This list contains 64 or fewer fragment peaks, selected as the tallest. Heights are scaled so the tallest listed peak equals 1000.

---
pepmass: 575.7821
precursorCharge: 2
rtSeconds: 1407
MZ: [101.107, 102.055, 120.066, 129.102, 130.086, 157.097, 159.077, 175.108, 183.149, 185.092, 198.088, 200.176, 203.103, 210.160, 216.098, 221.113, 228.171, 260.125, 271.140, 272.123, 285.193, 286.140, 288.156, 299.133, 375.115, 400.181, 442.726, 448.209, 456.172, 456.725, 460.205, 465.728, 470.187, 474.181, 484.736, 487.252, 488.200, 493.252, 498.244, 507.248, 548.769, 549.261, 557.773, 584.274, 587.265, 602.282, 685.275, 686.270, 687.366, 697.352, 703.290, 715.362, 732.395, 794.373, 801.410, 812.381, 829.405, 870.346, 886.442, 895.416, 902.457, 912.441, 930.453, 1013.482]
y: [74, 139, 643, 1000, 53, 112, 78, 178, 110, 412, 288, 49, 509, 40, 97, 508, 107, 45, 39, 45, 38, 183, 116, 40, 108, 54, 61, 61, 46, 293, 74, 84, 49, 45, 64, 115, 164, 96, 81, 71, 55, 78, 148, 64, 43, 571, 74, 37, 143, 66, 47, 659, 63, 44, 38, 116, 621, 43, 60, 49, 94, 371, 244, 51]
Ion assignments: 120.066 is y1 +T | 221.113 is y2 +T | 228.171 is b2 +KV | 285.193 is b3 +G | 487.252 is b5 +SD | 602.282 is b6 +D | 715.362 is b7 +L | 829.405 is b8 +N | 930.453 is b9 +T | 465.728 is b9^2 | 102.055 is y1-H2O | 203.103 is y2-H2O | 210.160 is b2-H2O | 697.352 is b7-H2O | 812.381 is b8-NH3 | 912.441 is b9-H2O | 456.725 is b9-H2O^2 | 1013.482 is b10-H2O | 507.248 is b10-H2O^2 | 101.107 is a1 | 200.176 is a2 | 687.366 is a7 | 801.410 is a8 | 902.457 is a9 | 129.102 is int(VG-CO) | 157.097 is int(VG) | 198.088 is int(NT-H2O) | 216.098 is int(NT) | 375.115 is int(GSDD)
Proposed sequence: KVGSDDLNTTT - 99%
Calculated monoisotopic mass: 1149.5513 Da; Matched intensity: 71%; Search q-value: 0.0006; Protein: Serine-repeat antigen protein 6 (SERA6, Q9TY96); Location: 67-77; Observed mass: 1149.550 Da; Termini: one end was not made by the enzyme; Order not shown by the fragments: K1-V2, S4-D5

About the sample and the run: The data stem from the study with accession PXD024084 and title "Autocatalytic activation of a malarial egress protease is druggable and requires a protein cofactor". The sample is from Plasmodium falciparum 3D7. The study examines how the malaria parasite egress protease SERA6 is activated at egress. Internally HA-tagged SERA6 (SERA6-mTAP) was immunoprecipitated from schizonts sampled over the course of egress. Coomassie-stained gel bands were analysed by peptide mapping to define the processed SERA6 species and co-purifying proteins. Sample details: material: schizonts (in human erythrocytes); extract: anti-HA immunoprecipitate, SDS-PAGE gel band; fraction: gel band B. Cleavage enzyme: trypsin. Fragment spectra were generated by HCD and measured on Orbitrap Fusion Lumos.